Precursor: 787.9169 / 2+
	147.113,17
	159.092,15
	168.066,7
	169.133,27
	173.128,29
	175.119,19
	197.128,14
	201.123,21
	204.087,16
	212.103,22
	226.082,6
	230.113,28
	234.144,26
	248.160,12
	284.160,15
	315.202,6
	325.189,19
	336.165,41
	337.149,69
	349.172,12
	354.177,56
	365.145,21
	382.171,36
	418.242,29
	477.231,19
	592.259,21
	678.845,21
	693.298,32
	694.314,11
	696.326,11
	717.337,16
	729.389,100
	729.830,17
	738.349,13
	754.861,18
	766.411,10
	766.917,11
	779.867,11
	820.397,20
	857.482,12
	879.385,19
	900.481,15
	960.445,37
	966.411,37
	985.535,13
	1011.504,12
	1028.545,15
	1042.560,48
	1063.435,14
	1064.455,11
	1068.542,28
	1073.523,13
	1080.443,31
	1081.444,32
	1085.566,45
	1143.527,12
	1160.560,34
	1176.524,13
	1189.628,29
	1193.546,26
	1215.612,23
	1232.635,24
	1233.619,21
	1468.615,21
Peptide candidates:
  AASIFGGAK(+43.01)PVDTAAR | 90%
Formula: C68H111N21O22
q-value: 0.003
Interpreted peaks: y1 175.119, b3-H2O 212.103, b3 230.113, b4-H2O 325.189, y4 418.242, y7 729.389, y8 900.481, y10-NH3 1011.504, y10 1028.545, b11 1042.560, y11-NH3 1068.542, y11 1085.566, y12-NH3 1215.612, y12 1232.635

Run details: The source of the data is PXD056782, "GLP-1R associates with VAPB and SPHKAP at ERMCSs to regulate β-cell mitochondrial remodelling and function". Taxon: Rattus norvegicus. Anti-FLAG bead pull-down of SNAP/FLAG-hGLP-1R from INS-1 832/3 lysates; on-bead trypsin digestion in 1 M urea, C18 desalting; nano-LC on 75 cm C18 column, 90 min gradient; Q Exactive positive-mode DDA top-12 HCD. Conditions of this sample: material: beta cell line (insulinoma cells); extract: anti-FLAG co-immunoprecipitate, on-bead tryptic digest. Proteins were digested with trypsin. Data were collected with HCD fragmentation on Q Exactive.